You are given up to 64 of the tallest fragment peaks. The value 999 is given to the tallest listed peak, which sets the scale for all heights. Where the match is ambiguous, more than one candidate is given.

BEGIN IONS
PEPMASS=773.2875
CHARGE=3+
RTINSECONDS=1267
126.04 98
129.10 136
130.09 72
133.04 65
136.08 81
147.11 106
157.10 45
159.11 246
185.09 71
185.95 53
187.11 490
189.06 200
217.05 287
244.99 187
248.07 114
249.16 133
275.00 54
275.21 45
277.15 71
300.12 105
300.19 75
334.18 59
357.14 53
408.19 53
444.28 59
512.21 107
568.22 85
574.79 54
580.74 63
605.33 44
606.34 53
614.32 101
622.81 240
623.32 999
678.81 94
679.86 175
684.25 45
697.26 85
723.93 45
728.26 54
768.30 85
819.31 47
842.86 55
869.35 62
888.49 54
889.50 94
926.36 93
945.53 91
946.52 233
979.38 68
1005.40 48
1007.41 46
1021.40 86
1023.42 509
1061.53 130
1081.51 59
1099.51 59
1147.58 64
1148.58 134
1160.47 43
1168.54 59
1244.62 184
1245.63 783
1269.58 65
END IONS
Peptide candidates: {"SC[Carbamidomethyl]ESNSPFPVHPGTAEC[Carbamidomethyl]C[Carbamidomethyl]TK with an iron(III) ion in place of three protons (+52.911 Da) (unlocalised)": 0.90}
Precursor neutral mass: 2316.841 Da
Fragment annotation:
y1-H2O	129.10
y1-NH3	130.09
imm(C(cam))	133.04
y1	147.11
b2	248.07
y3	408.19
y9++	512.21
y4	568.22
y10++	580.74
y12++	678.81
y5	697.26
y6	768.30
y7	869.35
y8	926.36
y9-H2O	1005.40
y9	1023.42
y10	1160.47

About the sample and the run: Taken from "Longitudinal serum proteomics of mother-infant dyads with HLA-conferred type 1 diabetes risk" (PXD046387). The sample derives from Homo sapiens. Conditions of this sample: material: serum; clinical group: HLA-conferred type 1 diabetes risk; time: time of delivery. Enzymatic digestion was performed using trypsin. Measured on Q Exactive HF (HCD).